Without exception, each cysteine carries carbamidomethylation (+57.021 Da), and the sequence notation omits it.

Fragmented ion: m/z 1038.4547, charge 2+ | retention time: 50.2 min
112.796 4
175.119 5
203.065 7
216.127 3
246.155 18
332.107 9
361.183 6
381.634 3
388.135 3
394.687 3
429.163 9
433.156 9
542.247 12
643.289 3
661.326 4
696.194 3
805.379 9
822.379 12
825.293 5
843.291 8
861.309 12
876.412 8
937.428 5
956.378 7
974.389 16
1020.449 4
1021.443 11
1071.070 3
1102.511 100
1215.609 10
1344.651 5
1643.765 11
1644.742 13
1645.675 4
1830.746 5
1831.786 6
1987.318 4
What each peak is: 175.119 = y1, 246.155 = y2, 361.183 = y3, 661.326 = y6, 805.379 = y8, 876.412 = y9, 1102.511 = y11, 1215.609 = y12, 1344.651 = y13, 1643.765 = y16, 822.379 = y16++, 937.428 = y18++, 203.065 = b2, 332.107 = b3, 433.156 = b4, 861.309 = b8, 974.389 = b9, 1830.746 = b18, 843.291 = b8-H2O, 956.378 = b9-H2O, 429.163 = int PDSE, 542.247 = int PDSEI
First choice: SDETPDSEIPEAGSGKDDAR - very high
Share of listed intensity explained: 79%
Backbone bonds with an ion: 12 of 19
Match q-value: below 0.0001
Source protein: Corrinoid adenosyltransferase (cobO, Q1MFF5)
Location: 2-21
Protein's organism: Rhizobium johnstonii
Order not fixed by the main ion series: S1-D2, P5-S7, P10-E11, G13-S14, G15-D17

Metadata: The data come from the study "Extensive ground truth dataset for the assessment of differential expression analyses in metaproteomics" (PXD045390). Digestion was done with trypsin. Fragmentation: HCD; instrument: Orbitrap Exploris 480.